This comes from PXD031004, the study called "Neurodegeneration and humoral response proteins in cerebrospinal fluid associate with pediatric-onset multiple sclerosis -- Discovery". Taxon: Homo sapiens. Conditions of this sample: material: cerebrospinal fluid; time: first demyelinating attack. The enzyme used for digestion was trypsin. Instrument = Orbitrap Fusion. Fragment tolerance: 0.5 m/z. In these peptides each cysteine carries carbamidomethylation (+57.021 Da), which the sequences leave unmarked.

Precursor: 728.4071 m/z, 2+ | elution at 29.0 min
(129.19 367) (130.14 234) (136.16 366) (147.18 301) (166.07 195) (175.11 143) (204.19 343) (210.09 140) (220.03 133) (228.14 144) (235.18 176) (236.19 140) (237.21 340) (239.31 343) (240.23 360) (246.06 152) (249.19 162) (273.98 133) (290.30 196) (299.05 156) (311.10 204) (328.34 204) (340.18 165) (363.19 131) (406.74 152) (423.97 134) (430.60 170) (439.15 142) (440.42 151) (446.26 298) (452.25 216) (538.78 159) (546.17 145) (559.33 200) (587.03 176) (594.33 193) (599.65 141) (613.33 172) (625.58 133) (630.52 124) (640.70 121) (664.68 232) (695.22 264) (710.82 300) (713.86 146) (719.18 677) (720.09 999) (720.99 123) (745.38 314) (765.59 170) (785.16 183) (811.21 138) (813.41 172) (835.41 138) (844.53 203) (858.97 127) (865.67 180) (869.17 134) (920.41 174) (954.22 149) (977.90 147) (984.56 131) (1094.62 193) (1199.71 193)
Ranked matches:
1. QKAGVQVWLGANGK - 99%
Theoretical neutral mass: 1454.7994 Da
Error: +0.2 ppm
Intensity explained: 31%
Backbone bonds with an ion: 9 of 13
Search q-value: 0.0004
Protein match: IgGFc-binding protein (FCGBP, Q9Y6R7)
Organism: Homo sapiens
Neutral mass: 1454.800 Da
Order taken from the database: G4-Q6, G10-N12
Labelled peaks:
129.19  y1-H2O
147.18  y1
204.19  y2
239.31  b2-H2O
240.23  b2-NH3
328.34  b3
446.26  y5
559.33  y6
594.33  b6-H2O
664.68  y13^2
719.18  parent-H2O^2
745.38  y7
844.53  y8
1199.71  y12